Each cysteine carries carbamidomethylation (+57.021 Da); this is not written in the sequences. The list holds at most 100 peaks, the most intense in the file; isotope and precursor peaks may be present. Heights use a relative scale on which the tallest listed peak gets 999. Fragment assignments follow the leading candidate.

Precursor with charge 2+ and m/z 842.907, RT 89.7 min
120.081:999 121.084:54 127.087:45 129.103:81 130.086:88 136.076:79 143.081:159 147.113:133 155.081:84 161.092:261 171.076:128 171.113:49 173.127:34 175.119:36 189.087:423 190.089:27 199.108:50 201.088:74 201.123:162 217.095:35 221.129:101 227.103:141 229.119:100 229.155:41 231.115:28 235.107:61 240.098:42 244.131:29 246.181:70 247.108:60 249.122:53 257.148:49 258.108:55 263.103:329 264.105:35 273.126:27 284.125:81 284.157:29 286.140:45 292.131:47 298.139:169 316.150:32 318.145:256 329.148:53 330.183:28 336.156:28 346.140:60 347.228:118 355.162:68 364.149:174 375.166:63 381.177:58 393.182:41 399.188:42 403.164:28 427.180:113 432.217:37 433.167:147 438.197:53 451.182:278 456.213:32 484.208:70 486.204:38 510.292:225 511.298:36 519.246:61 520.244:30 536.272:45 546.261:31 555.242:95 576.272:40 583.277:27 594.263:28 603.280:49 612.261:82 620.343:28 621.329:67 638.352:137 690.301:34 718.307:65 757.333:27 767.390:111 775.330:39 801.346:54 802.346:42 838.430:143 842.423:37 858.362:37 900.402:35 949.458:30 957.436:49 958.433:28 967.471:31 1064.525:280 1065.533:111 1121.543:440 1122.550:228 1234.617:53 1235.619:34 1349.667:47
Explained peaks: 120.081 (imm. F), 121.084 (imm. F isotope), 127.087 (internal-GP-28), 129.103 (y1-18), 130.086 (y1-17), 136.076 (imm. Y), 147.113 (y1), 155.081 (internal-GP), 161.092 (a2), 171.076 (b2-18), 171.113 (internal-LG), 173.127 (internal-TV-28), 189.087 (b2), 190.089 (b2 isotope), 199.108 (internal-PE-28), 201.088 (internal-EA), 201.123 (internal-TV), 221.129 (internal-TF-28), 227.103 (internal-PE), 229.119 (internal-DL), 229.155 (y2-17), 231.115 (internal-TF-18), 235.107 (internal-FD-28), 240.098 (internal-EQ-18), 246.181 (y2), 249.122 (internal-TF), 258.108 (internal-EQ), 263.103 (internal-FD), 264.105 (internal-FD isotope), 284.125 (internal-GPE), 286.140 (internal-DLG), 292.131 (internal-QY), 298.139 (internal-PEA), 318.145 (b3-18), 329.148 (internal-AEQ), 336.156 (b3), 346.140 (internal-TFD-18), 347.228 (y3), 355.162 (internal-GPEA), 364.149 (internal-TFD), 427.180 (internal-PEAE), 433.167 (b4-18), 451.182 (b4), 510.292 (y4), 511.298 (y4 isotope), 546.261 (b5-18), 555.242 (internal-PEAEQ), 603.280 (b6-18), 620.343 (y5-18), 621.329 (y5-17), 638.352 (y5), 718.307 (internal-PEAEQY), 767.390 (y6), 838.430 (y7), 900.402 (b9-18), 949.458 (y8-18), 967.471 (y8), 1064.525 (y9), 1065.533 (y9 isotope), 1121.543 (y10), 1122.550 (y10 isotope), 1349.667 (y12)
Candidate sequences:
* STFDLGPEAEQYTVK (99%)
Elemental formula: C75H113N17O27 | Share of listed intensity explained: 82% | Bonds covered: 13 of 14 | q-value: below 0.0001 | Measured neutral mass: 1683.799 Da | Order not fixed by the main ion series: S1-T2

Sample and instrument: Organisms in this study: Candida albicans and Proteus mirabilis HI4320. Enzyme used for proteolysis: trypsin. Analysis was carried out on Q Exactive HF.